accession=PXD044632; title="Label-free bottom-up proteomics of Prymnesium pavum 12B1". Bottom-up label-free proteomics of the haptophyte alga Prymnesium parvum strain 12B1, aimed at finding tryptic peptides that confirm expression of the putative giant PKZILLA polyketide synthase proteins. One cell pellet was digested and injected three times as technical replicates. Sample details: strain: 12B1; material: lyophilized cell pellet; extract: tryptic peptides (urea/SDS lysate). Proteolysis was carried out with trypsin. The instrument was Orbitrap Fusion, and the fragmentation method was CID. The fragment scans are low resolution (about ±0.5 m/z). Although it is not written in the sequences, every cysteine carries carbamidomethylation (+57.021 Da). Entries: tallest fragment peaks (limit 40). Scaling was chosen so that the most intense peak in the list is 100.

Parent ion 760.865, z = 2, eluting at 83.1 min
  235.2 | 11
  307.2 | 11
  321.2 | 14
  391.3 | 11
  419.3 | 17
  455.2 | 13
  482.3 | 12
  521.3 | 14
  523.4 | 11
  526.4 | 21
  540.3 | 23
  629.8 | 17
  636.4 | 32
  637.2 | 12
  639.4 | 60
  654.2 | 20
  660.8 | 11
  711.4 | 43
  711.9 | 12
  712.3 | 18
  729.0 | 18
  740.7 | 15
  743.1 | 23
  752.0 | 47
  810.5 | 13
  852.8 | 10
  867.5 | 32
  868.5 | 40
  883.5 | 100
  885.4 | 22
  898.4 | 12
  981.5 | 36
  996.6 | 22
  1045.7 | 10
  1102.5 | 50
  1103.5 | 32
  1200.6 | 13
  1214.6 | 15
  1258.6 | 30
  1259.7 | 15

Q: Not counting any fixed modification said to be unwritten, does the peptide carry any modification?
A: Yes, it bears oxidation on M6.

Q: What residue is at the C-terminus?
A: Lysine (K).

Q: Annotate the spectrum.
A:
y3: 321.2
y5: 521.3
y6: 636.4
y8: 898.4
y9: 1045.7
y9++: 523.4
y10: 1102.5
y12: 1258.6
y12++: 629.8
y13++: 711.4
b4: 419.3
b8: 885.4
b11: 1200.6
b8-H2O: 867.5
a2: 235.2
a4: 391.3
p-H2O++: 752.0
y6 M+1: 637.2
y10 M+1: 1103.5
y12 M+1: 1259.7

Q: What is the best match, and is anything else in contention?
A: VYGVGM[Oxidation]YVDSLSSK
Estimated confidence: firm

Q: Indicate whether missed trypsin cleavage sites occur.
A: It has none.

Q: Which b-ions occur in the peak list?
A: b4, b8 and b11.

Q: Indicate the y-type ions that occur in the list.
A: y3, y5, y6, y8, y9, y10, y12 and y13.

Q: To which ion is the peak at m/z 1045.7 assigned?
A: Ion y9 is the peak at m/z 1045.7: the last 9 residues (MYVDSLSSK), charge 1+.